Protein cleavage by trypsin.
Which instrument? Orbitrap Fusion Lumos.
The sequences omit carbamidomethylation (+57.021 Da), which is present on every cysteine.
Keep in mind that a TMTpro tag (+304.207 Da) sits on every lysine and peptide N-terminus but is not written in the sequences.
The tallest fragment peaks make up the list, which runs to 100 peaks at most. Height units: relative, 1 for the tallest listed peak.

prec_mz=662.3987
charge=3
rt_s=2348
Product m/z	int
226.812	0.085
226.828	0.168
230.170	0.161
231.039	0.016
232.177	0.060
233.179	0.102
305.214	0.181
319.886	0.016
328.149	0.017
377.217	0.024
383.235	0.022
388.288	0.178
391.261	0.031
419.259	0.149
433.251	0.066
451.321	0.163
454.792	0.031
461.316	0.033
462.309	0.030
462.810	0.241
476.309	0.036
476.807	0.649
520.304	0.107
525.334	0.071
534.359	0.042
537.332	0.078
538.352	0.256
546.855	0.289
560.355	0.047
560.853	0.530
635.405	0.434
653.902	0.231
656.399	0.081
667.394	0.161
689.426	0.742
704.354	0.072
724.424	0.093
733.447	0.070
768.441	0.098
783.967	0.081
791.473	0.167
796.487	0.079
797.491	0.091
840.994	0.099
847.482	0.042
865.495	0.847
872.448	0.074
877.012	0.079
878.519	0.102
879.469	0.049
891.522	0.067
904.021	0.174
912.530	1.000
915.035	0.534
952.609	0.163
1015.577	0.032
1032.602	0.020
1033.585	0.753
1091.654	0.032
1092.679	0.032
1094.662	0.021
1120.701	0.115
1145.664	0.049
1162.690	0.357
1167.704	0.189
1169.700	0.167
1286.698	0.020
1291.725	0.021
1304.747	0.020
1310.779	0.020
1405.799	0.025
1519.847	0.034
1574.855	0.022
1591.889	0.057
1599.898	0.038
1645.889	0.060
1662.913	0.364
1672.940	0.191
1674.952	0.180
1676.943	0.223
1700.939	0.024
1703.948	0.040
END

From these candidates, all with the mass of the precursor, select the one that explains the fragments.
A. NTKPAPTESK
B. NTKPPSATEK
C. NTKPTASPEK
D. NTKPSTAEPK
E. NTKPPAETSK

The peptide is NTKPAPTESK (A). b and y ions with a match: 17 for A, 9 for B, 9 for C, 9 for D and 12 for E.

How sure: 0.99
What each peak is:
451.321: y1
538.352: y2
667.394: y3
768.441: y4
865.495: y5
433.251: y5++
1033.585: y7
733.447: y8++
783.967: y9++
419.259: b1
520.304: b2
952.609: b3
476.807: b3++
525.334: b4++
1120.701: b5
560.853: b5++
724.424: b8++
847.482: y5-H2O
1015.577: y7-H2O
391.261: a1
656.399: precursor-H2O+++
328.149: int(PTE)
305.214: tag ion